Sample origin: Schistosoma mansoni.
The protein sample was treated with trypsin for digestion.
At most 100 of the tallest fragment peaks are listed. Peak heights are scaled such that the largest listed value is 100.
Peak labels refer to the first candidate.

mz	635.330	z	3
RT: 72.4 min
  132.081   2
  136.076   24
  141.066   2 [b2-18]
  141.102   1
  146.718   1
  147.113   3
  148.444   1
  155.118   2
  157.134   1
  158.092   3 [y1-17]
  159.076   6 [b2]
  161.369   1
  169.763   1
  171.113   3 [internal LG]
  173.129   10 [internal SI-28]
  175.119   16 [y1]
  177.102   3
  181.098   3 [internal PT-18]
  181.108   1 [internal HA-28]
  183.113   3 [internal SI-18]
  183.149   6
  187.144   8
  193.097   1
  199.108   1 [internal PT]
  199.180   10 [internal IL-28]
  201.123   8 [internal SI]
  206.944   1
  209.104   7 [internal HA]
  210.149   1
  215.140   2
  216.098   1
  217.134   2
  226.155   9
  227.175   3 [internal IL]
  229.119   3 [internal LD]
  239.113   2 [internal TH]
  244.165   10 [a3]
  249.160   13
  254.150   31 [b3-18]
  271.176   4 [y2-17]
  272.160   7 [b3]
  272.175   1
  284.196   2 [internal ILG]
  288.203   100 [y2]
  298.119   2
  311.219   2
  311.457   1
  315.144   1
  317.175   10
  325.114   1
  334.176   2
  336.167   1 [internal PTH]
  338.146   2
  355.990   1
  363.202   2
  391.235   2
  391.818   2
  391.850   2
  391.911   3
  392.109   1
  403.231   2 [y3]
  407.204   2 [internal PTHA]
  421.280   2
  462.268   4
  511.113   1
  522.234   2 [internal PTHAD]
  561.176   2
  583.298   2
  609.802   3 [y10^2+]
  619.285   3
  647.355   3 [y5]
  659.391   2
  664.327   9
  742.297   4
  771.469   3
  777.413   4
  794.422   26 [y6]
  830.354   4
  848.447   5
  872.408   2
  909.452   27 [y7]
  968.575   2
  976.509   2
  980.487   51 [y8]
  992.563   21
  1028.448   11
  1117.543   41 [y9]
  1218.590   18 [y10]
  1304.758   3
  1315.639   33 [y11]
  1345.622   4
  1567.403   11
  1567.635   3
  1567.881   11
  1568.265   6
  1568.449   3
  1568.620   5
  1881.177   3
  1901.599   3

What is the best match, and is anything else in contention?
ASILGFPTHADFMLDLR
ID confidence: secure, 99%
Other candidates: -

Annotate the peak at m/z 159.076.
What appears at m/z 159.076 is b2, namely the first 2 residues (AS), charge 1+.